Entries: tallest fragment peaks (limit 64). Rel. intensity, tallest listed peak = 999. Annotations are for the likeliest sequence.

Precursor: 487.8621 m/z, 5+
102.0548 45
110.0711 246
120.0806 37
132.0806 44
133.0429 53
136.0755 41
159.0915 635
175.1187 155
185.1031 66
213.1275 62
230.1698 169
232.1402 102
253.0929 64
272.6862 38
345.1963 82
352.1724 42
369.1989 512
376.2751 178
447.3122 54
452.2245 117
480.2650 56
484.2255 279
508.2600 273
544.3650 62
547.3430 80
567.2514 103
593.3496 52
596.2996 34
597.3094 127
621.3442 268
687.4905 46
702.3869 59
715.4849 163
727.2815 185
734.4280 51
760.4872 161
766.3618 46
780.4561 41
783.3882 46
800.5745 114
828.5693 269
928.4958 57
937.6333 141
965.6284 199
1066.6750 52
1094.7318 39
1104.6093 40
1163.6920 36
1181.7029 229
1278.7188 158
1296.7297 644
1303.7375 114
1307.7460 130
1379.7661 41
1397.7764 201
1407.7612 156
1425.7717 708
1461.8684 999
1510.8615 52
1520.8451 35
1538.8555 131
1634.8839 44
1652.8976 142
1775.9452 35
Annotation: {"y1 +R": 175.1187, "y2 +G": 232.1402, "y3 +H": 369.1989, "y3(2+)": 185.1031, "y4 +D": 484.2255, "y5 +L": 597.3094, "y6 +W": 783.3882, "b2 +[TMT6plex]-QK[TMT6plex]": 715.4849, "b3 +L": 828.5693, "b4 +H": 965.6284, "b5 +T": 1066.6750, "b6 +D": 1181.7029, "b7 +D": 1296.7297, "b8 +E": 1425.7717, "b9 +L": 1538.8555, "b10 +N": 1652.8976, "y3-17": 352.1724, "y6-17": 766.3618, "b6-18": 1163.6920, "b7-18": 1278.7188, "b8-18": 1407.7612, "b9-18": 1520.8451, "b10-18": 1634.8839, "a2": 687.4905, "a3": 800.5745, "a4": 937.6333, "a8": 1397.7764, "a9": 1510.8615, "internal DH": 253.0929, "immonium E": 102.0548, "immonium H": 110.0711, "immonium W": 159.0915, "intact tag": 230.1698}
Peptide: [TMT6plex]-QK[TMT6plex]LHTDDELNWLDHGR
Assignment confidence: 99%
Other possibilities: none
Formula: C101[13C]8H169N29[15N]2O32; Theoretical neutral mass: 2434.2759 Da; Bonds covered: 14 of 15; Measured neutral mass: 2434.274 Da; Residues the ladder does not order: Q1-K2

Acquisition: organism=Homo sapiens. Proteins were proteolysed with trypsin. The measurements were made on Q Exactive HF-X. The peak lists were processed by MaxQuant, which moves fragments of known charge to their 1+ m/z.